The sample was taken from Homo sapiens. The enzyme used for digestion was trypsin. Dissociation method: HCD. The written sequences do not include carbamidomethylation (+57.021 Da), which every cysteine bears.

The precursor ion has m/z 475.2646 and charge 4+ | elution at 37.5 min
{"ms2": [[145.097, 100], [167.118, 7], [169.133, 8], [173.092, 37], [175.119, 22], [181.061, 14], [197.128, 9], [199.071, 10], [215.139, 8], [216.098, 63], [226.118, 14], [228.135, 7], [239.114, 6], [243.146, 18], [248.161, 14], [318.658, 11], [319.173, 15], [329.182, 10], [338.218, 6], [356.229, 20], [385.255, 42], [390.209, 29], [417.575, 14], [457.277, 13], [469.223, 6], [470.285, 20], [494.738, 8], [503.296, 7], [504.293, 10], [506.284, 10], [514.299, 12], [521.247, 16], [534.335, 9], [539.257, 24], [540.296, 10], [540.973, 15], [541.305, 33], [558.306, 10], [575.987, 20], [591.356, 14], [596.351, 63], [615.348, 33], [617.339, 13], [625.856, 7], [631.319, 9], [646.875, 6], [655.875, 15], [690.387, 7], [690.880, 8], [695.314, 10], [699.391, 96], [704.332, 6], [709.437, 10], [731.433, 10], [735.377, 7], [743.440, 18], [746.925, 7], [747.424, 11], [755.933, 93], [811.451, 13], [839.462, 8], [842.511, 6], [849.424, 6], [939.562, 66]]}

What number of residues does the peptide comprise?
Length: 17 residues.

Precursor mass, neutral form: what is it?
Applying (m/z − 1.00728) × 4 yields 1897.029 Da.

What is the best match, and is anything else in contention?
1. TASQLSENKPVKTEPLR - almost certain

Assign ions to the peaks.
175.119	y1+
385.255	y3+
514.299	y4+
615.348	y5+
743.440	y6+
842.511	y7+
939.562	y8+
470.285	y8++
534.335	y9++
591.356	y10++
655.875	y11++
699.391	y12++
755.933	y13++
504.293	y13+++
575.987	y15+++
173.092	b2+
646.875	y11-H2O++
690.387	y12-H2O++
690.880	y12-NH3++
746.925	y13-H2O++
747.424	y13-NH3++
811.451	y14-NH3++
145.097	a2+
169.133	internal PV-CO
197.128	internal PV
216.098	internal SQ
243.146	internal NK
329.182	internal SQL

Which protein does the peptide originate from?
NK-tumor recognition protein (NKTR, P30414), residues 570 to 586.

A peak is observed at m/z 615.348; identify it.
m/z 615.348 is assigned as y5+, that is, the last 5 residues (TEPLR), charge 1+.